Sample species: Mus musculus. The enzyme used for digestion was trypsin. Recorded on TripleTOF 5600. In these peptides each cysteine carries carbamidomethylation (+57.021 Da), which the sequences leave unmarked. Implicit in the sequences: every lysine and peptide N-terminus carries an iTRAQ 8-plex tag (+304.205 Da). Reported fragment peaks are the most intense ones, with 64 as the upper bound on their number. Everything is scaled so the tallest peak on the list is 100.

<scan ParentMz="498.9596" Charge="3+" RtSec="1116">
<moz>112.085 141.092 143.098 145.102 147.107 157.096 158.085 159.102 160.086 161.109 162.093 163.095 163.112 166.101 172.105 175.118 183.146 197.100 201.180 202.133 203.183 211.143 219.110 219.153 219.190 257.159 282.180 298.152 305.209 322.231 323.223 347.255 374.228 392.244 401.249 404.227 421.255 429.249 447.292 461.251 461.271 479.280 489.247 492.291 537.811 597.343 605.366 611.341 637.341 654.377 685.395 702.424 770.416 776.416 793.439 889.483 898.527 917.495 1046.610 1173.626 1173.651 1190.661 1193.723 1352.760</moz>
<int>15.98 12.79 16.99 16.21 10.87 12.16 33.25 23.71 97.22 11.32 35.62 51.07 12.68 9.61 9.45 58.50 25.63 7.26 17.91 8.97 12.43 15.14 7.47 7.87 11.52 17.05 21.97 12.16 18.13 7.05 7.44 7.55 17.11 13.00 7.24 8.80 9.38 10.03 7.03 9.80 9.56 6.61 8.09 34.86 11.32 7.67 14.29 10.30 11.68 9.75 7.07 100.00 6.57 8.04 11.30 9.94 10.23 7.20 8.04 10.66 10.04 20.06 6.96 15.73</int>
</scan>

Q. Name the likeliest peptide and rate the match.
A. SSTGRPIAFVR, 0.99

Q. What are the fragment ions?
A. 112.085 R-17 immonium | 175.118 y1 | 257.159 y2-17 | 282.180 internal PIA | 305.209 tag ion | 392.244 b1 | 404.227 y3-17 | 421.255 y3 | 429.249 internal PIAF | 461.271 b2-18 | 479.280 b2 | 492.291 y4 | 537.811 b8^2 | 605.366 y5 | 611.341 b9^2 | 637.341 b4 | 685.395 y6-17 | 702.424 y6 | 776.416 b5-17 | 793.439 b5 | 898.527 y8-17

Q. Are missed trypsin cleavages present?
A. Zero missed sites.

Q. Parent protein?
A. SRA stem-loop-interacting RNA-binding protein, mitochondrial (Slirp, Q9D8T7), residues 14 to 24.

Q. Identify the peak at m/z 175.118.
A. m/z 175.118 represents y1, namely the last residue (R), charge 1+.

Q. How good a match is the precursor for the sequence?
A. The deviation from the calculated m/z of 498.9613 is -3.4 ppm.